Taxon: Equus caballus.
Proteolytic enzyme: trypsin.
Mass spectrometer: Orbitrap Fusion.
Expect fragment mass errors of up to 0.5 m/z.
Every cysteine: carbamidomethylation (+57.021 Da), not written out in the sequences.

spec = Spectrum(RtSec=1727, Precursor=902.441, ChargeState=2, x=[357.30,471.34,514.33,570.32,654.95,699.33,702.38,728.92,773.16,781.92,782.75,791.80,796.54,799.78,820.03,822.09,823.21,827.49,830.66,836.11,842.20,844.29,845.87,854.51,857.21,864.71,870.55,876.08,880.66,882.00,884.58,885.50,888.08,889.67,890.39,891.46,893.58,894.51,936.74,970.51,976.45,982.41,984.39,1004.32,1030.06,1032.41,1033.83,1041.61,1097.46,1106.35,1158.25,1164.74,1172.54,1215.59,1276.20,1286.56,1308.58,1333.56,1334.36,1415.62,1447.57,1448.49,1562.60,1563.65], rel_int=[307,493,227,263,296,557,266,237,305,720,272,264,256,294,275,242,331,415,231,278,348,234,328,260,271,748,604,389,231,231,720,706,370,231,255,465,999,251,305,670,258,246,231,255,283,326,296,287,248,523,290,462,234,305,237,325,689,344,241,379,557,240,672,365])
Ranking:
#1 IQFENSEEQEVNPLK (0.99)
Share of listed intensity explained: 33% | Cleavages seen: 10 of 14 | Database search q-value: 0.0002 | Protein: Elongator complex protein 1 (ELP1, A0A9L0RD68) | Residues: 488-502 | Protein's organism: Equus caballus | Precursor neutral mass: 1802.867 Da | Residues the ladder does not order: S6-E8, P13-K15
Explained peaks:
y3 357.30
y4 471.34
y5 570.32
y6 699.33
b6-NH3 702.38
y13 2+ 781.92
y7 827.49
y14 2+ 845.87
parent-H2O 2+ 893.58
y10 1172.54
y11 1286.56
b11 1333.56
b11 13C 1334.36
y12 1415.62
b12 1447.57
b12 13C 1448.49
y13 1562.60
y13 13C 1563.65